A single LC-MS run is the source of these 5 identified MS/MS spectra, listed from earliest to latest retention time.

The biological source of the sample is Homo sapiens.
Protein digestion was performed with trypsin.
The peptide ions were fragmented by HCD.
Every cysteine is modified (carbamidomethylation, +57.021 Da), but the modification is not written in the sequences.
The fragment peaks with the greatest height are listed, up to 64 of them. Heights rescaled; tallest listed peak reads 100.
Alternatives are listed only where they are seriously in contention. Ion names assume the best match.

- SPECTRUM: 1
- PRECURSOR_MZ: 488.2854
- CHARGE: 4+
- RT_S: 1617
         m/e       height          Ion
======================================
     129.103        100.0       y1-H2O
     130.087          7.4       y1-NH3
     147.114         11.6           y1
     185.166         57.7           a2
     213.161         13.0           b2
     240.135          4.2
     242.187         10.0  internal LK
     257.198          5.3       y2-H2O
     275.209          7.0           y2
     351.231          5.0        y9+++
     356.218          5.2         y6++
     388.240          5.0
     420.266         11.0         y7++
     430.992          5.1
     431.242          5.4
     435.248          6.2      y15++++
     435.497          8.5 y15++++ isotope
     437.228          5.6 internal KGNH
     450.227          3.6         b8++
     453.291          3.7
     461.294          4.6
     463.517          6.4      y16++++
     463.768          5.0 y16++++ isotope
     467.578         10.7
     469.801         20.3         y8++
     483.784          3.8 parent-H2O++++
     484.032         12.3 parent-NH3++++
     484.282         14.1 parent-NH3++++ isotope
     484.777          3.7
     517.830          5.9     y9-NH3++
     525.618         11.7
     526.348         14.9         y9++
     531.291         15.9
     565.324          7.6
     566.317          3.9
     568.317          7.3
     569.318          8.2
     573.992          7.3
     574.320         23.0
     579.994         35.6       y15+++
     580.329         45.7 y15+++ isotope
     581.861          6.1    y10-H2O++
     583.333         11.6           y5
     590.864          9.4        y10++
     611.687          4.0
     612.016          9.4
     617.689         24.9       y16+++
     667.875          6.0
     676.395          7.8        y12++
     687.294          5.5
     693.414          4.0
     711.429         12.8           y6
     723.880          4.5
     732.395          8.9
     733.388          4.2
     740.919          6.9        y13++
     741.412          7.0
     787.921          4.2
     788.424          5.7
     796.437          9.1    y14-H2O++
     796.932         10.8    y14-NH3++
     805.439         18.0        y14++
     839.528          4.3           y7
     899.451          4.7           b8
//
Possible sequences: {"VLKEEGNELVKKGNHKK": 0.99}
Chemical formula: C85H148N26O26; Calculated monoisotopic mass: 1949.1058 Da; Matched intensity: 74%

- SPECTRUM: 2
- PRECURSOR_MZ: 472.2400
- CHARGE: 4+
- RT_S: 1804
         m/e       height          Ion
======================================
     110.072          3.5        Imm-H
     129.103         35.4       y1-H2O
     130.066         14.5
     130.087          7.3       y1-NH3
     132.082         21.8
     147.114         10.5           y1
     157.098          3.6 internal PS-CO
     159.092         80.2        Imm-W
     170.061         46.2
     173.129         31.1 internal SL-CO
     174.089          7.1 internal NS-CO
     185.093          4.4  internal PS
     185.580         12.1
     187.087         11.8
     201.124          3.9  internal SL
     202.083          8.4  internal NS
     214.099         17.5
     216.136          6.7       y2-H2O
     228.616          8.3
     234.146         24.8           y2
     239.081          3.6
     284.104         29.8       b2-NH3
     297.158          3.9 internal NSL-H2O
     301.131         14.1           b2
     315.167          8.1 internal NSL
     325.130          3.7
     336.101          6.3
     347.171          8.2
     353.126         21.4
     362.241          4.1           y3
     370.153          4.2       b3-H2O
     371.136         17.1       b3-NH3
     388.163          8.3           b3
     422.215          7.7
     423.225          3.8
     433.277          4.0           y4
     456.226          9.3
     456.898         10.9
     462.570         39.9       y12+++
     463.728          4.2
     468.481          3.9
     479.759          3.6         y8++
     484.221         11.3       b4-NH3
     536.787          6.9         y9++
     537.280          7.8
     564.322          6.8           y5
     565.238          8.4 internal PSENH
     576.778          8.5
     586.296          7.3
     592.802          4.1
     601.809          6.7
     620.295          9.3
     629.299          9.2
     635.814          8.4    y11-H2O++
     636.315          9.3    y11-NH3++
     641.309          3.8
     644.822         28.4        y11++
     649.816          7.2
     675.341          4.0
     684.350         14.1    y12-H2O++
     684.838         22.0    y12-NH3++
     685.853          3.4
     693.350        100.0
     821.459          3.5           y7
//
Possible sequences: {"WNSLPSENHKEMAKSK": 0.99}
Chemical formula: C81H128N24O26S; Calculated monoisotopic mass: 1884.9152 Da; Matched intensity: 56%

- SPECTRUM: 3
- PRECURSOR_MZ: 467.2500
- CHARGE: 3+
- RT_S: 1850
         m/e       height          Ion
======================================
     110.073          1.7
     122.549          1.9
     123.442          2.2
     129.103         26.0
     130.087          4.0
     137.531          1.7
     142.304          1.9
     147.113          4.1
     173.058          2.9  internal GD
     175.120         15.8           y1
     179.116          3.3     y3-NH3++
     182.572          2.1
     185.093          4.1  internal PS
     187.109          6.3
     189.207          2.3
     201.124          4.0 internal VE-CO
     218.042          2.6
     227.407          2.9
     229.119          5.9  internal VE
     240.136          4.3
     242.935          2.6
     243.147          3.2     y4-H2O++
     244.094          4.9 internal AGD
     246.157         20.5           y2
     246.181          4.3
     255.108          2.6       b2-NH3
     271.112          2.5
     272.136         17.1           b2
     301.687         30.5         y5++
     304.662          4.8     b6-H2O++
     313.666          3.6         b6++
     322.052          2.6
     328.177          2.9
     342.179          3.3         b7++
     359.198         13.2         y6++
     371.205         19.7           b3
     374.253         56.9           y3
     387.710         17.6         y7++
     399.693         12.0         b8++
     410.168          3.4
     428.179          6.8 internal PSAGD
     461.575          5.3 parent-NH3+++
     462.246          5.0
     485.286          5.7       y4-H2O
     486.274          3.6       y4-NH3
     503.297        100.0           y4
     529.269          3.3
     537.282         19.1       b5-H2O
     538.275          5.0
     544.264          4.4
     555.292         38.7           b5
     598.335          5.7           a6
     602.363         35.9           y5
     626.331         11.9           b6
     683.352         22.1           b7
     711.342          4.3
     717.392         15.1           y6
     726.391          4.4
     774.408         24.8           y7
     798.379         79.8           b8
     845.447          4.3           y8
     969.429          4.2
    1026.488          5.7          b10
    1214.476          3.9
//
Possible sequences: {"N[Deamidated]RVPSAGDVEKAR": 0.99}
Chemical formula: C57H98N20O21; Calculated monoisotopic mass: 1398.7215 Da; Matched intensity: 84%

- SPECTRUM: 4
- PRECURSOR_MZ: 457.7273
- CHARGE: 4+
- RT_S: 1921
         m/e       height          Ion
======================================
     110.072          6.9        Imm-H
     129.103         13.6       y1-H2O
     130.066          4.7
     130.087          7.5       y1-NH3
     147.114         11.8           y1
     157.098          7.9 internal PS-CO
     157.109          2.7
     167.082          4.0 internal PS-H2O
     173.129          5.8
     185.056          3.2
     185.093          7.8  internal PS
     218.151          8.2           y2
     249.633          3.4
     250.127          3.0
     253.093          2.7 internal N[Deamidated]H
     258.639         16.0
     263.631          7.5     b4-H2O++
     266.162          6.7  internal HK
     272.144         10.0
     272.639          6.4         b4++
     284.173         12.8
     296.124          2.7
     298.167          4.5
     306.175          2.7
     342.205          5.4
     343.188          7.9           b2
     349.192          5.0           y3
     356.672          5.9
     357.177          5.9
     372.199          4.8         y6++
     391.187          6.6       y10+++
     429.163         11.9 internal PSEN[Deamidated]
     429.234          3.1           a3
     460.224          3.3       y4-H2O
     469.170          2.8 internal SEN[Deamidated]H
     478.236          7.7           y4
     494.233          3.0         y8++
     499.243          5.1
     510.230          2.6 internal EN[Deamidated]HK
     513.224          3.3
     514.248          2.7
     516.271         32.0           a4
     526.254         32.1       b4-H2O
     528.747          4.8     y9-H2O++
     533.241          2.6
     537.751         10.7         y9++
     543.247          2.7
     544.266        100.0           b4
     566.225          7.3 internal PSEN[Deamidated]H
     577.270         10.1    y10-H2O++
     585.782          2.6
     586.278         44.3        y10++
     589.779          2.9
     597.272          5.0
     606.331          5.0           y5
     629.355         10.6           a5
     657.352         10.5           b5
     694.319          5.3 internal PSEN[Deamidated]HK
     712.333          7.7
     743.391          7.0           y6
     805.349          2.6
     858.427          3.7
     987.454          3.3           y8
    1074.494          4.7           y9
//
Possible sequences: {"RWNSLPSEN[Deamidated]HKEMAK": 0.99}
Chemical formula: C78H122N24O25S; Calculated monoisotopic mass: 1826.8734 Da; Matched intensity: 77%

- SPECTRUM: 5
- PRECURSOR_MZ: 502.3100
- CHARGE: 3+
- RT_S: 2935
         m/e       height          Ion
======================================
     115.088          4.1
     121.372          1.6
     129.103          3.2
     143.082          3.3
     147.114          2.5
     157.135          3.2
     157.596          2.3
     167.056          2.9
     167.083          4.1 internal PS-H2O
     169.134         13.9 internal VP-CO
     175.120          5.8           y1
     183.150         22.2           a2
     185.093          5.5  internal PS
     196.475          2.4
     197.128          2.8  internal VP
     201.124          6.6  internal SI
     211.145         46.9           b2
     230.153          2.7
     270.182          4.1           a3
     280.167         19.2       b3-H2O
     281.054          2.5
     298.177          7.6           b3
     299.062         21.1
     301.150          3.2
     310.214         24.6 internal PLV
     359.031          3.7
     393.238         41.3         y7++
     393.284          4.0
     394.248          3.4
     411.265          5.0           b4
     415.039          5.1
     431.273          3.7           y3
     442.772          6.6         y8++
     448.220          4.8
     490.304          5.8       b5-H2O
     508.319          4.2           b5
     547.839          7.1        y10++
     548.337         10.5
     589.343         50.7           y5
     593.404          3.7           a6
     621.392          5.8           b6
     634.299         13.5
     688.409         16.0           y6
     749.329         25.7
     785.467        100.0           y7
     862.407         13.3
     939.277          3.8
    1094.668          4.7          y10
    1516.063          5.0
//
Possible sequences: {"LPSIPLVPVSAQKR": 0.90}
Chemical formula: C69H121N19O18; Calculated monoisotopic mass: 1503.9137 Da; Matched intensity: 74%